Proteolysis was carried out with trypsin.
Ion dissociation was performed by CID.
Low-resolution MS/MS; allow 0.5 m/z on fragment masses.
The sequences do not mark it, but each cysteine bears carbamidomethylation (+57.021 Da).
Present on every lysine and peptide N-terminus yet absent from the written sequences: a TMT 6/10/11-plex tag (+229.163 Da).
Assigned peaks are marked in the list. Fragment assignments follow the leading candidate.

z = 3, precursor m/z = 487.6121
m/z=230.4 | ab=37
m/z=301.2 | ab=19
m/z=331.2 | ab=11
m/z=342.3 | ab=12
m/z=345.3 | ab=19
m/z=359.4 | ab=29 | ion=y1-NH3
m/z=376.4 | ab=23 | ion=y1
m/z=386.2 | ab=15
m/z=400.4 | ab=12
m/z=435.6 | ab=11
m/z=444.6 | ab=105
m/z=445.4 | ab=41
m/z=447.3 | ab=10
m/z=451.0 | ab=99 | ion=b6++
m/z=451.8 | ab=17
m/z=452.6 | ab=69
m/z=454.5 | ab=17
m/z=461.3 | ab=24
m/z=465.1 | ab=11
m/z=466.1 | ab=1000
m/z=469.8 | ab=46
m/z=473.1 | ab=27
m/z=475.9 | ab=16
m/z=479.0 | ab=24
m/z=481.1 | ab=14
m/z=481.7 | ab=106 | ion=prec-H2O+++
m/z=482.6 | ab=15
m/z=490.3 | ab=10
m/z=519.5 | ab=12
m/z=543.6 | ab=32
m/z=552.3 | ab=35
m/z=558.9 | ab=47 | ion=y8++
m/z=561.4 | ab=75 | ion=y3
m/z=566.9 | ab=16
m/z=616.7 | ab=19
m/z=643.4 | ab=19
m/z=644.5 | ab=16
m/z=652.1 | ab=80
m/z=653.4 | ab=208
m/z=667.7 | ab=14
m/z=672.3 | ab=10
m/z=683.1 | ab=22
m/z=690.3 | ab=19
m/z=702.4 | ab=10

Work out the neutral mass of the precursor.
1459.814 Da, from (m/z − 1.00728) × 3.

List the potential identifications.
DRQAAEANK (confidence 99%)

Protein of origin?
Ankyrin repeat domain-containing protein 17 (Ankrd17, Q99NH0), residues 1442 to 1450.